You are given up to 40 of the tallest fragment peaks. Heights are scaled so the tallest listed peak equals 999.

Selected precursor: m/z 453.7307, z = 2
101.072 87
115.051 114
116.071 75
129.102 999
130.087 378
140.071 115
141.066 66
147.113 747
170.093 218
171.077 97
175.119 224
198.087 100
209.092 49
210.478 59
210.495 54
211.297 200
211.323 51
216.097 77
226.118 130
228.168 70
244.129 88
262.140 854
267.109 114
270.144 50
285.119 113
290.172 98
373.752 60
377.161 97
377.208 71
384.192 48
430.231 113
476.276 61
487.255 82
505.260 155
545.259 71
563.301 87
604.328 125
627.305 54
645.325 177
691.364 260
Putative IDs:
* GGTSVKDDK (prob. 99%)
Precursor error: +1.6 ppm | Share of listed intensity explained: 68% | Cleavages seen: 7 of 8 | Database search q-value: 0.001 | From protein: Aspartokinase 1 (dapG, Q04795) | Taxon: Bacillus subtilis | Measured neutral mass: 905.447 Da | Peptide ends: one end was not made by the enzyme | Order not shown by the fragments: none
Labelled peaks: b2 (115.05) | y1-H2O (129.10) | y1-NH3 (130.09) | y1 (147.11) | b3-H2O (198.09) | b3 (216.10) | y2-H2O (244.13) | y2 (262.14) | b4-H2O (285.12) | y3 (377.16) | b5-H2O (384.19) | int. SVKD (430.23) | y4-H2O (487.26) | y4 (505.26) | y5 (604.33) | b7-H2O (627.31) | b7 (645.33) | y6 (691.36)

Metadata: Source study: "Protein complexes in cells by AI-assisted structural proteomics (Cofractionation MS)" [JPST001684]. The biological material was derived from Bacillus subtilis subsp. subtilis str. 168. Recorded for this sample: strain: 168. Proteins were subjected to digestion with trypsin. Mass spectrometer used: Q Exactive.